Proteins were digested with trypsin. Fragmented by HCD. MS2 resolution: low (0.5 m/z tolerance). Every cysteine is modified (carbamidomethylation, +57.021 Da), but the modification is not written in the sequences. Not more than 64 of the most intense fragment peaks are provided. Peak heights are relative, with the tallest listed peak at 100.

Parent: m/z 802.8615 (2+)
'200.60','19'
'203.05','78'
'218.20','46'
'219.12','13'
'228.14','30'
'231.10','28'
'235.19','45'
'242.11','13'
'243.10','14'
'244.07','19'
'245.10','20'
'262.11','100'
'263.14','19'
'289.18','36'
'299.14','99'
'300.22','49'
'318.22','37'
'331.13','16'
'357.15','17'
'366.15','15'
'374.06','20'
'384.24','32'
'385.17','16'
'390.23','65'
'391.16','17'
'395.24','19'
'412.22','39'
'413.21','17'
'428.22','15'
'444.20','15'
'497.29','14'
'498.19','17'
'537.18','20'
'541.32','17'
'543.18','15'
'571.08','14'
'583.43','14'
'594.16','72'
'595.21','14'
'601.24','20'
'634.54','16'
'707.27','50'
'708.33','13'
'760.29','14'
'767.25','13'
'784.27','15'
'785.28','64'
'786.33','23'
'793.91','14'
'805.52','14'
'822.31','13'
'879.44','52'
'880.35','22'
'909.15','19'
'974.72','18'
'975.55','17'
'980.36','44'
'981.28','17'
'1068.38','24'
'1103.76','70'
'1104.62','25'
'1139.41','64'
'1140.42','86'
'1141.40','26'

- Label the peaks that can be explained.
  218.20 [y2 +AK], 289.18 [y3 +A], 390.23 [y4 +T], 537.18 [y5 +F], 594.16 [y6 +G], 707.27 [y7 +L], 822.31 [y8 +D], 412.22 [y8(2+)], 879.44 [y9 +G], 980.36 [y10 +T], 1140.42 [y11 +C], 571.08 [y11(2+)], 231.10 [b2 +VM], 318.22 [b3 +S], 1068.38 [b10], 203.05 [a2], 793.91 [parent-18(2+)], 391.16 [y4 isotope], 595.21 [y6 isotope], 981.28 [y10 isotope], 1141.40 [y11 isotope]

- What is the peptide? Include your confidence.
  VMSM(+15.99)CTGDLGFTAAK [firm, 99%]

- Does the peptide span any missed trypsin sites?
  No missed cleavages.